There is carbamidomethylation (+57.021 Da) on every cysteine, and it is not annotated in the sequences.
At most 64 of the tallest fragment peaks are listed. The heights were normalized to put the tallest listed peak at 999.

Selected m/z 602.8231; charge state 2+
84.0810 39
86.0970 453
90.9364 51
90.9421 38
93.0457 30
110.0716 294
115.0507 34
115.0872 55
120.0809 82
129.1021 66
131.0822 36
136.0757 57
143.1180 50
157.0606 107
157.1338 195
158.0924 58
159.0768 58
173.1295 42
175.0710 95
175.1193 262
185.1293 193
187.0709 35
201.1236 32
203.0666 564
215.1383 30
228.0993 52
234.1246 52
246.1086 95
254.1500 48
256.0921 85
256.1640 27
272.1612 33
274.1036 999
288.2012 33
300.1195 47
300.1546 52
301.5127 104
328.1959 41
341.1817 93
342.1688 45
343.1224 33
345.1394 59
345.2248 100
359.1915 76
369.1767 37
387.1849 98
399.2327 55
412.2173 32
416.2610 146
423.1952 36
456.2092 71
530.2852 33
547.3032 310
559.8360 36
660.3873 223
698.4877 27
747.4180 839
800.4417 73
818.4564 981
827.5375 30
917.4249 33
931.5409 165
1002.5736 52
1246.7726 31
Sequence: SDALASLMAGLR 0.99
Modifications: none | Theoretical neutral mass: 1203.6282 Da | Precursor error: +2.9 ppm | Matched intensity: 79% | Bond coverage: 10 of 11 | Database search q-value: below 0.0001 | Measured neutral mass: 1203.632 Da
Labelled peaks: 274.1036 b3+, 818.4564 y8+, 747.4180 y7+, 203.0666 b2+, 86.0970 imm(L/I), 547.3032 y5+, 175.1193 y1+, 660.3873 y6+, 157.1338 internal AL-CO, 185.1293 internal AL, 931.5409 y9+, 416.2610 y4+, 345.2248 y3+, 387.1849 b4+, 175.0710 a2+, 246.1086 a3+, 256.0921 b3-H2O+, 359.1915 a4+, 800.4417 y8-H2O+, 158.0924 y1-NH3+, 159.0768 internal AS, 399.2327 y4-NH3+, 300.1546 internal DAL, 1002.5736 y10+, 254.1500 internal LAS-H2O, 173.1295 internal SL-CO, 328.1959 y3-NH3+, 369.1767 b4-H2O+, 131.0822 internal AS-CO, 187.0709 internal DA, 288.2012 y2+, 272.1612 internal LAS, 201.1236 internal SL, 256.1640 internal ALA

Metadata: The analysed material came from Streptomyces peucetius subsp. caesius. Proteolytic enzyme: trypsin. Data were collected with HCD fragmentation on Q Exactive HF.